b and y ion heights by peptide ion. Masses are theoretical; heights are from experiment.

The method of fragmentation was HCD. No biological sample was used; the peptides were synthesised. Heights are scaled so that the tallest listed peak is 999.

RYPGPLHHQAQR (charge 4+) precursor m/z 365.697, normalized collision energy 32
175.119 -> 91 y1
209.116 -> 8 b3++
237.627 -> 2 b4++
259.469 -> 3 y6+++
286.153 -> 36 b5++
303.178 -> 31 y2
320.170 -> 999 y5++
320.172 -> 999 b2
329.514 -> 20 y8+++
374.215 -> 107 y3
380.872 -> 3 y10+++
388.699 -> 274 y6++
411.224 -> 2 b7++
417.224 -> 10 b3
429.223 -> 5 b11+++
445.241 -> 48 y7++
474.246 -> 335 b4
479.754 -> 5 b8++
493.768 -> 60 y8++
502.273 -> 233 y4
522.278 -> 52 y9++
570.805 -> 6 y10++
571.299 -> 2 b5
579.302 -> 6 b10++
639.332 -> 420 y5
684.383 -> 17 b6
776.391 -> 97 y6
821.442 -> 21 b7
889.475 -> 27 y7

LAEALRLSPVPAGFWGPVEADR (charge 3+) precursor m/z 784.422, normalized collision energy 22
175.119 -> 23 y1
185.128 -> 37 b2
314.171 -> 16 b3
343.677 -> 79 y6++
361.183 -> 31 y3
372.188 -> 29 y7++
385.208 -> 10 b4
427.758 -> 31 b8++
465.227 -> 163 y8++
476.285 -> 92 b9++
490.226 -> 23 y4
498.292 -> 14 b5
525.819 -> 107 b10++
538.762 -> 60 y9++
567.272 -> 28 y10++
574.345 -> 77 b11++
609.864 -> 59 b12++
638.375 -> 172 b13++
651.317 -> 999 y12++
654.393 -> 17 b6
686.347 -> 282 y6
711.909 -> 205 b14++
743.368 -> 576 y7
749.378 -> 59 y14++
767.477 -> 36 b7
792.894 -> 18 y15++
804.948 -> 177 b15++
833.459 -> 167 b16++
854.509 -> 105 b8
929.448 -> 270 y8
1019.547 -> 16 y19++
1050.631 -> 563 b10
1076.516 -> 65 y9
1084.068 -> 24 y20++
1133.537 -> 91 y10
1204.575 -> 30 y11
1218.720 -> 26 b12
1275.742 -> 51 b13
1301.627 -> 118 y12
1422.810 -> 81 b14
1665.911 -> 11 b16

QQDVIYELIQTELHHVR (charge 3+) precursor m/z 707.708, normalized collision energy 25
175.119 -> 67 y1
257.124 -> 76 b2
274.187 -> 38 y2
274.656 -> 25 y4++
331.198 -> 12 y5++
372.151 -> 16 b3
395.720 -> 11 y6++
411.246 -> 76 y3
446.243 -> 28 y7++
471.220 -> 20 b4
510.273 -> 75 y8++
548.305 -> 71 y4
566.815 -> 84 y9++
584.304 -> 11 b5
623.357 -> 114 y10++
661.389 -> 41 y5
687.878 -> 241 y11++
769.410 -> 999 y12++
790.432 -> 40 y6
825.952 -> 997 y13++
875.486 -> 150 y14++
891.480 -> 99 y7
932.999 -> 348 y15++
989.494 -> 17 b8
997.029 -> 31 y16++
1019.538 -> 98 y8
1132.622 -> 25 y9
1245.706 -> 17 y10

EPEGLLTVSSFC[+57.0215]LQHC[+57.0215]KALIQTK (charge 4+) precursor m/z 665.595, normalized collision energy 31
147.113 -> 79 y1
227.103 -> 49 b2
248.160 -> 68 y2
376.219 -> 92 y3
401.263 -> 13 y7++
489.303 -> 75 y4
500.599 -> 19 y12+++
526.251 -> 28 b5
549.622 -> 57 y13+++
549.808 -> 82 y9++
578.632 -> 95 y14+++
602.387 -> 42 y5
607.643 -> 230 y15+++
613.837 -> 37 y10++
639.335 -> 65 b6
640.666 -> 186 y16+++
670.379 -> 97 y11++
673.424 -> 52 y6
674.348 -> 192 y17+++
712.043 -> 143 y18+++
740.383 -> 89 b7
750.395 -> 304 y12++
768.745 -> 25 y20+++
823.929 -> 288 y13++
838.422 -> 38 b22+++
839.451 -> 29 b8
867.445 -> 307 y14++
910.961 -> 999 y15++
960.495 -> 335 y16++
1011.019 -> 263 y17++
1067.561 -> 49 y18++
1098.609 -> 42 y9

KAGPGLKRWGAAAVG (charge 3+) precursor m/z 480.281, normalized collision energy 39
175.108 -> 584 y2
200.139 -> 277 b2
257.161 -> 172 b3
354.214 -> 29 b4
411.235 -> 47 b5
524.319 -> 110 b6
526.312 -> 64 b10++
561.830 -> 411 b11++
597.349 -> 999 b12++
631.320 -> 37 y7
632.867 -> 838 b13++
808.515 -> 44 b8

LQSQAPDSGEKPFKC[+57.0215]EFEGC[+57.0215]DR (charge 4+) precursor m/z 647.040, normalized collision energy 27
175.119 -> 55 y1
242.150 -> 466 b2
329.182 -> 73 b3
507.198 -> 85 y4
528.278 -> 37 b5
536.695 -> 28 y8++
600.742 -> 24 y9++
615.935 -> 137 y15+++
636.241 -> 47 y5
654.277 -> 34 y16+++
686.628 -> 604 y17+++
710.307 -> 392 y18+++
722.803 -> 98 y11++
752.993 -> 71 y19+++
782.004 -> 999 y20+++
783.309 -> 47 y6
786.850 -> 47 y12++
824.690 -> 36 y21+++
879.882 -> 23 y14++
912.352 -> 28 y7
923.398 -> 92 y15++
980.912 -> 44 y16++
1029.438 -> 598 y17++
1064.957 -> 223 y18++
1072.382 -> 21 y8

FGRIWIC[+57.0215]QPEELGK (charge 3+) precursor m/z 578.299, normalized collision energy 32
147.113 -> 36 y1
204.134 -> 99 y2
205.097 -> 4 b2
317.218 -> 119 y3
330.684 -> 107 b5++
336.682 -> 220 y6++
361.198 -> 55 b3
387.227 -> 62 b6++
446.261 -> 105 y4
467.242 -> 50 b7++
474.282 -> 63 b4
480.726 -> 16 y8++
531.271 -> 20 b8++
575.304 -> 88 y5
579.797 -> 4 b9++
660.362 -> 460 b5
672.356 -> 999 y6
764.901 -> 5 y12++
765.382 -> 13 b12++
773.446 -> 421 b6
793.411 -> 25 y13++
800.415 -> 47 y7
933.476 -> 115 b7
960.445 -> 117 y8
1061.535 -> 78 b8
1073.530 -> 12 y9

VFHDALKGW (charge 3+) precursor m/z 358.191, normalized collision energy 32
192.605 -> 29 b3++
205.097 -> 515 y1
262.119 -> 550 y2
384.203 -> 60 b3
390.214 -> 711 y3
413.714 -> 999 y7++
487.248 -> 112 y8++
499.230 -> 38 b4
503.298 -> 149 y4
570.267 -> 52 b5
574.335 -> 123 y5
689.362 -> 400 y6